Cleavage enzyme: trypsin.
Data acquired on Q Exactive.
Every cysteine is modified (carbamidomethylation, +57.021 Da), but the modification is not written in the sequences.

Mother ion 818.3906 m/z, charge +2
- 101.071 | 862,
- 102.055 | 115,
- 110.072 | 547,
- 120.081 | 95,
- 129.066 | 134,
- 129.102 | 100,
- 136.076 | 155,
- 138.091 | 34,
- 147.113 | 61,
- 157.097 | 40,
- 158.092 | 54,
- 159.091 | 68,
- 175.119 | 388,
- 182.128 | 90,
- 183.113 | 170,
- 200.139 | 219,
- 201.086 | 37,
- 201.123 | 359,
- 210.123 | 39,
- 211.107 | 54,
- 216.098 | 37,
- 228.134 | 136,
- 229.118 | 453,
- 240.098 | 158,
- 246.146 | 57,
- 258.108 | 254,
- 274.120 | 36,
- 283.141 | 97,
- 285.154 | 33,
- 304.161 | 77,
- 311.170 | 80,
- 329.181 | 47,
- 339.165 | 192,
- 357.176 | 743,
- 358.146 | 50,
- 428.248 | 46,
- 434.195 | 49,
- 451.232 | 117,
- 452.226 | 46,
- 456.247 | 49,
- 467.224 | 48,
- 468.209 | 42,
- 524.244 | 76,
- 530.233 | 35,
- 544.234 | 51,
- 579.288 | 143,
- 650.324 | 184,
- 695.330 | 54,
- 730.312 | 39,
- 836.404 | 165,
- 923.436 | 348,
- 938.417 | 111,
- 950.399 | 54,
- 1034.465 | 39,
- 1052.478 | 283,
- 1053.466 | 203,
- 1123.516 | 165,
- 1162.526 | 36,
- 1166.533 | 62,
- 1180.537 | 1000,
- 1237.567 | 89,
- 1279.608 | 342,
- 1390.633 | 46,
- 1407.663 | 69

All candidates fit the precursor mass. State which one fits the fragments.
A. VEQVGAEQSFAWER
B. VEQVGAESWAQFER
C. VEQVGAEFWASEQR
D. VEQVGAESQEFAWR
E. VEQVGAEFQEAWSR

B, peptide VEQVGAESWAQFER.

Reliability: very strong
Peak identities:
  175.119 y1
  304.161 y2
  451.232 y3
  579.288 y4
  650.324 y5
  836.404 y6
  923.436 y7
  1052.478 y8
  1123.516 y9
  1180.537 y10
  1279.608 y11
  1407.663 y12
  229.118 b2
  357.176 b3
  456.247 b4
  158.092 y1-17
  1034.465 y8-18
  1162.526 y10-18
  1390.633 y12-17
  211.107 b2-18
  339.165 b3-18
  695.330 b7-18
  201.123 a2
  329.181 a3
  428.248 a4
  129.066 internal GA
  129.102 internal VG-28
  157.097 internal VG
  200.139 internal QV-28
  201.086 internal AE
  228.134 internal QV
  240.098 internal EQ-18
  258.108 internal EQ
  274.120 internal SW
  285.154 internal QVG
  101.071 imm Q
  102.055 imm E
  120.081 imm F
  159.091 imm W
Probably co-isolated: YGHNTVYDHMALDGLEDAYDR [z=3] - y4 524.244, y8 938.417, b8 950.399, y10 1166.533, y11 1237.567